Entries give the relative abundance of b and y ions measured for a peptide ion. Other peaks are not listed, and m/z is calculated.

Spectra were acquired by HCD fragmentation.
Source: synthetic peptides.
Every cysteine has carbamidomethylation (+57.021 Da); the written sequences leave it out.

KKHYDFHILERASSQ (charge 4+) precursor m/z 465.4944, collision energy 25
    129.102 | 9 b(2)^2
    147.076 | 21 y(1)
    234.108 | 3 y(2)
    257.197 | 6 b(2)
    336.677 | 3 b(5)^2
    357.191 | 6 b(8)^3
    394.885 | 6 b(9)^3
    395.706 | 3 y(7)^2
    478.741 | 68 b(7)^2
    534.927 | 3 y(13)^3
    535.283 | 29 b(8)^2
    542.623 | 21 b(13)^3
    571.634 | 100 b(14)^3
    672.346 | 6 b(5)
    677.321 | 12 y(6)
    790.405 | 9 y(7)

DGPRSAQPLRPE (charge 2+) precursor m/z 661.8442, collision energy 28
    245.113 | 3 y(2)
    539.791 | 7 b(10)^2
    604.331 | 100 y(11)^2
    611.351 | 2 y(5)
    712.337 | 1 b(7)

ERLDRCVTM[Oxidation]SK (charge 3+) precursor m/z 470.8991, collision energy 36
    147.113 | 60 y(1)
    234.145 | 45 y(2)
    286.151 | 18 b(2)
    335.685 | 30 b(5)^2
    381.180 | 7 y(3)
    399.235 | 2 b(3)
    415.701 | 26 b(6)^2
    449.218 | 12 y(7)^2
    465.235 | 52 b(7)^2
    482.228 | 24 y(4)
    514.262 | 60 b(4)
    515.759 | 100 b(8)^2
    563.273 | 14 y(9)^2
    581.296 | 6 y(5)
    589.276 | 21 b(9)^2
    632.792 | 8 b(10)^2
    641.324 | 3 y(10)^2
    670.363 | 6 b(5)

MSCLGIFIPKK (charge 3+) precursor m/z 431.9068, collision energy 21
    147.113 | 3 y(1)
    186.634 | 2 y(3)^2
    219.080 | 10 b(2)
    243.176 | 3 y(4)^2
    275.208 | 2 y(2)
    316.710 | 11 y(5)^2
    372.261 | 60 y(3)
    379.110 | 3 b(3)
    401.763 | 5 y(7)^2
    458.305 | 7 y(8)^2
    485.345 | 15 y(4)
    492.194 | 2 b(4)
    538.320 | 34 y(9)^2
    549.216 | 14 b(5)
    581.836 | 100 y(10)^2
    632.413 | 30 y(5)
    662.300 | 10 b(6)
    745.497 | 3 y(6)
    802.519 | 12 y(7)
    809.368 | 9 b(7)
    915.603 | 6 y(8)

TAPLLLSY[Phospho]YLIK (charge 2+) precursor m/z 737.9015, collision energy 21
    147.113 | 2 y(1)
    173.092 | 2 b(2)
    260.197 | 2 y(2)
    270.145 | 1 b(3)
    383.229 | 3 b(4)
    496.313 | 6 b(5)
    609.397 | 4 b(6)
    651.859 | 100 y(10)^2
    687.378 | 1 y(11)^2
    696.429 | 1 b(7)
    779.374 | 3 y(5)
    866.406 | 8 y(6)
    979.490 | 8 y(7)
    1092.574 | 4 y(8)
    1215.606 | 1 b(10)
    1302.711 | 2 y(10)

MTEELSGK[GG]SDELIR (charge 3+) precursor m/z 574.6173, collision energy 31
    175.119 | 26 y(1)
    233.095 | 31 b(2)
    288.203 | 15 y(2)
    362.138 | 5 b(3)
    401.287 | 19 y(3)
    487.767 | 15 y(7)^2
    491.181 | 10 b(4)
    516.278 | 15 y(8)^2
    530.330 | 27 y(4)
    559.794 | 31 y(9)^2
    604.265 | 3 b(5)
    616.336 | 24 y(10)^2
    645.357 | 30 y(5)
    680.857 | 13 y(11)^2
    691.297 | 1 b(6)
    732.389 | 100 y(6)
    745.378 | 20 y(12)^2
    748.318 | 1 b(7)
    795.902 | 31 y(13)^2
    974.527 | 10 y(7)
    1031.548 | 27 y(8)
    1118.580 | 36 y(9)
    1231.664 | 7 y(10)
    1360.707 | 3 y(11)

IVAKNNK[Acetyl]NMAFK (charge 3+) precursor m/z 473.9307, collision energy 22
    147.113 | 1 y(1)
    213.160 | 10 b(2)
    294.181 | 1 y(2)
    568.798 | 3 y(9)^2
    604.316 | 100 y(10)^2
    610.302 | 3 y(5)
    653.850 | 36 y(11)^2
    1008.493 | 2 y(8)

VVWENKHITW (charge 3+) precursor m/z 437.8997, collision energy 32
    199.144 | 35 b(2)
    205.097 | 81 y(1)
    306.145 | 100 y(2)
    464.238 | 9 y(7)^2
    556.288 | 23 y(4)
    557.277 | 57 y(8)^2
    606.812 | 11 y(9)^2
    684.383 | 7 y(5)
    798.426 | 29 y(6)
    927.468 | 43 y(7)
    1113.548 | 7 y(8)

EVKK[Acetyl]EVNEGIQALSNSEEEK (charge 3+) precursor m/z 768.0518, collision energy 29
    147.113 | 24 y(1)
    276.155 | 7 y(2)
    357.213 | 5 b(3)
    405.198 | 18 y(3)
    527.319 | 16 b(4)
    528.272 | 17 b(9)^2
    534.241 | 8 y(4)
    621.273 | 26 y(5)
    648.843 | 5 b(11)^2
    656.361 | 6 b(5)
    684.362 | 8 b(12)^2
    735.316 | 26 y(6)
    755.430 | 17 b(6)
    822.348 | 100 y(7)
    869.473 | 7 b(7)
    935.432 | 74 y(8)
    1006.469 | 93 y(9)
    1037.519 | 26 y(18)^2
    1055.537 | 42 b(9)
    1134.527 | 46 y(10)
    1168.621 | 16 b(10)

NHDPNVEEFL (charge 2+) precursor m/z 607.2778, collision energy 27
    132.102 | 11 y(1)
    252.109 | 5 b(2)
    279.170 | 40 y(2)
    289.620 | 1 b(5)^2
    339.154 | 5 b(6)^2
    367.136 | 16 b(3)
    403.675 | 10 b(7)^2
    468.196 | 7 b(8)^2
    541.731 | 1 b(9)^2
    578.232 | 14 b(5)
    677.300 | 31 b(6)
    806.343 | 31 b(7)
    935.385 | 100 b(8)
    1082.454 | 16 b(9)

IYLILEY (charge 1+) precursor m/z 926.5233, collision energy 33
    182.081 | 1 y(1)
    277.155 | 97 b(2)
    311.124 | 3 y(2)
    390.239 | 100 b(3)
    424.208 | 2 y(3)
    503.323 | 22 b(4)
    616.407 | 2 b(5)